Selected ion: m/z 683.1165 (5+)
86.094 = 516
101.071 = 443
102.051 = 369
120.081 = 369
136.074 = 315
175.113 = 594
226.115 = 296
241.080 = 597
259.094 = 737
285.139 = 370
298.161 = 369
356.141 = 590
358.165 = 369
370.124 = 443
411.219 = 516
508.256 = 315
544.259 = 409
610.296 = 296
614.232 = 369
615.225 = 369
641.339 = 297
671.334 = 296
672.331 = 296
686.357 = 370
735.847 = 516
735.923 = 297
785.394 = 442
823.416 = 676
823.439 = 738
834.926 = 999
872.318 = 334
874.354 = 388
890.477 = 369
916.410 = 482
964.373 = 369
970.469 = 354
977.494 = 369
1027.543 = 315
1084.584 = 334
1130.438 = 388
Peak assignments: 686.357 [y6+], 823.416 [y7+], 970.469 [y8+], 735.847 [y12++], 785.394 [y13++], 834.926 [y14++], 671.334 [b6+], 614.232 [internal PEEEE], 86.094 [imm(L/I)], 101.071 [imm(Q)], 120.081 [imm(F)]
Candidates:
- TTIPEEEEEEEEAAGVVVEEELFHQQGTPR	0.60
Precursor neutral mass: 3410.546 Da

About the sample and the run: Taxon: Homo sapiens. The proteins had been digested by trypsin. The mass spectrometer used for acquisition was TripleTOF 5600.